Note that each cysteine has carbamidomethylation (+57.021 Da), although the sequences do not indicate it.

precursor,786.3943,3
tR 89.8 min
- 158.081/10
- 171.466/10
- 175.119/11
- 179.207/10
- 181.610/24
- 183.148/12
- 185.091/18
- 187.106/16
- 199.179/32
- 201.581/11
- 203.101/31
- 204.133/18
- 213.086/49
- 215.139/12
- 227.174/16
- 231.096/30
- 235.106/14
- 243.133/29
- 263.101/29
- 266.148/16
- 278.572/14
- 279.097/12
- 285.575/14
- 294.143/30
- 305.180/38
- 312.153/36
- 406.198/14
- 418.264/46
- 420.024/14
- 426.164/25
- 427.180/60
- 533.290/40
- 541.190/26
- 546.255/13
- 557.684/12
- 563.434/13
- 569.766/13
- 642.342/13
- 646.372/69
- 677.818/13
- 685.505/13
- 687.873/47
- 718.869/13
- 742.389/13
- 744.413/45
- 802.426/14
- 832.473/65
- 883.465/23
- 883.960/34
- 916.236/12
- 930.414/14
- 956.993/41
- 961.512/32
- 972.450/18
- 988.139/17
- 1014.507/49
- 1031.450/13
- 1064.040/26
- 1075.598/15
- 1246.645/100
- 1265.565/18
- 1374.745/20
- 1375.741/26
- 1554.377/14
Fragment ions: 204.133 -> y2; 305.180 -> y3; 418.264 -> y4; 533.290 -> y5; 646.372 -> y6; 832.473 -> y8; 961.512 -> y9; 1246.645 -> y12; 1374.745 -> y13; 687.873 -> y13^2; 744.413 -> y14^2; 883.465 -> y16^2; 956.993 -> y17^2; 1014.507 -> y18^2; 1064.040 -> y19^2; 231.096 -> b2; 187.106 -> y2-17; 213.086 -> b2-18; 312.153 -> b3-18; 427.180 -> b4-18; 1265.565 -> b11-18; 203.101 -> a2; 215.139 -> internal LT; 235.106 -> internal DF-28; 243.133 -> internal LE; 263.101 -> internal DF; 279.097 -> internal YD; 426.164 -> internal DFY; 541.190 -> internal DFYD; 883.960 -> y16^2 iso1; 1375.741 -> y13 iso1
Putative IDs:
1. ETVDFYDLKGDLESVLDLTGK: 0.99
Mods: none; Formula: C105H165N23O38; Intensity explained: 69%; Bond coverage: 14 of 20; Precursor neutral mass: 2356.161 Da

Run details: Cleavage enzyme: trypsin. Acquired on Orbitrap Fusion Lumos with HCD.